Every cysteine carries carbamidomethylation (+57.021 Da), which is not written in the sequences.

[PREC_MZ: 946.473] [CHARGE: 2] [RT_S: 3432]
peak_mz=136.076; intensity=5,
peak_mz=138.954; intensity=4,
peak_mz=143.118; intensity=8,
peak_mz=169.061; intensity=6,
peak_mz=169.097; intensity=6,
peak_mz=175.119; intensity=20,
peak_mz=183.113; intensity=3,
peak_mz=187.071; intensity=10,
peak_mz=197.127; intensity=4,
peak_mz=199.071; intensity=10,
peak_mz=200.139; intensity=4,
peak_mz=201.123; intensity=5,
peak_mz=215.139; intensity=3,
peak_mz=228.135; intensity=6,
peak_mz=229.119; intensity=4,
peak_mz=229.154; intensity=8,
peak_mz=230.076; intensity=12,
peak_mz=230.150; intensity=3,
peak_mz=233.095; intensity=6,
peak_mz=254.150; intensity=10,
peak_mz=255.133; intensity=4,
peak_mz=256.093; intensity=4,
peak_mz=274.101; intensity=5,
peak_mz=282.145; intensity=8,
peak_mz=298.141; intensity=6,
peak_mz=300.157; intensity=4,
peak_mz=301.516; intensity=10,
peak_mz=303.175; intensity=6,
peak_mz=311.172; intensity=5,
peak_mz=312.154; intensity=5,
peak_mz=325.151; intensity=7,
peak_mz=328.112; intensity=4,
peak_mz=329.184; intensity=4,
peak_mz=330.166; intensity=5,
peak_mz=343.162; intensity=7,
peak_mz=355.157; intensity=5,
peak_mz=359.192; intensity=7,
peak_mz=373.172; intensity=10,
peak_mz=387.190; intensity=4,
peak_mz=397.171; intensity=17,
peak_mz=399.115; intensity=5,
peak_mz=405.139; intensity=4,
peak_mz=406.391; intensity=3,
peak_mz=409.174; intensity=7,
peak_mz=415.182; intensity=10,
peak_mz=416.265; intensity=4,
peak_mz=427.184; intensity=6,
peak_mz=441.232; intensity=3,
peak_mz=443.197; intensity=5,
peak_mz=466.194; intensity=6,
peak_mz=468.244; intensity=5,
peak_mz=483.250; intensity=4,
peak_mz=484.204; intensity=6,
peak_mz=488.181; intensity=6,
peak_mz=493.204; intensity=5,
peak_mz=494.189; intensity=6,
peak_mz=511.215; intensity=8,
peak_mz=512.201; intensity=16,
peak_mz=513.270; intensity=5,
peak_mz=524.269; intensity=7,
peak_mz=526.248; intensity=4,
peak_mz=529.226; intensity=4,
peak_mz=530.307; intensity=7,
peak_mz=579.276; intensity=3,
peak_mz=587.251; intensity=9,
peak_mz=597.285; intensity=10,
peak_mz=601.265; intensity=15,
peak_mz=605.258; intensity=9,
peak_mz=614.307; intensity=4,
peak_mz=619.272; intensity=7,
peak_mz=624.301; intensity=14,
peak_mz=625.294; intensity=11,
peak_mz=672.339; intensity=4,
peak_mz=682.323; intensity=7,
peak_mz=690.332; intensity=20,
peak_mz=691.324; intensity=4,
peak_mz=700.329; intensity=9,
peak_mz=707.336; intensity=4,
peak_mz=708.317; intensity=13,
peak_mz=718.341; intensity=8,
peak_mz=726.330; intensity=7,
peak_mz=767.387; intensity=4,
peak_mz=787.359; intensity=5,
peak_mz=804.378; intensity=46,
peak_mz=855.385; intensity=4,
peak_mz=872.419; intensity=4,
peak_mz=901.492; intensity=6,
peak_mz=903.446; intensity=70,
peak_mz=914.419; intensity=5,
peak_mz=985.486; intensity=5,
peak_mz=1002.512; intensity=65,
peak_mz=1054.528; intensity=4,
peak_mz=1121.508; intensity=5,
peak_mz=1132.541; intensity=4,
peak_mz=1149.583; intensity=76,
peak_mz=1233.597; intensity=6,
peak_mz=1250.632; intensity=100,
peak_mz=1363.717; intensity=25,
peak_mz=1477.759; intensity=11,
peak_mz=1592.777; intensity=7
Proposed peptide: EGLDNLTFVVNCNLQR
Chance of being right: 99%
Modifications: only the fixed ones; Molecular formula: C80H130N24O27S; Monoisotopic mass: 1890.9258 Da; Cleavages seen: 14 of 15; Protein match: Pyruvate dehydrogenase E1 component (aceE, A0ABY6I4J5); Species: Streptomyces peucetius; Measured neutral mass: 1890.931 Da
Peak assignments: y_1 = 175.119, y_2 = 303.175, y_3 = 416.265, y_4 = 530.307, y_5 = 690.332, y_6 = 804.378, y_7 = 903.446, y_8 = 1002.512, y_9 = 1149.583, y_10 = 1250.632, y_11 = 1363.717, y_12 = 1477.759, y_13 = 1592.777, b_2 = 187.071, b_3 = 300.157, b_4 = 415.182, b_5 = 529.226, y_8-NH3 = 985.486, y_10-NH3 = 1233.597, b_2-H2O = 169.061, b_3-H2O = 282.145, b_4-H2O = 397.171, b_5-H2O = 511.215, b_5-NH3 = 512.201, b_6-H2O = 624.301, b_7-NH3 = 726.330, b_8-H2O = 872.419, a_4 = 387.190, int LT-H2O = 197.127, int NL-CO = 200.139, int LD-CO = 201.123, int LT = 215.139, int NL = 228.135, int LD = 229.119, int DN = 230.076, int NLT-H2O = 311.172, int NLT = 329.184, int LDN = 343.162

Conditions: The sample was prepared from Streptomyces peucetius subsp. caesius. Proteolysis was carried out with trypsin. MS2 spectra: HCD, acquired on Q Exactive HF.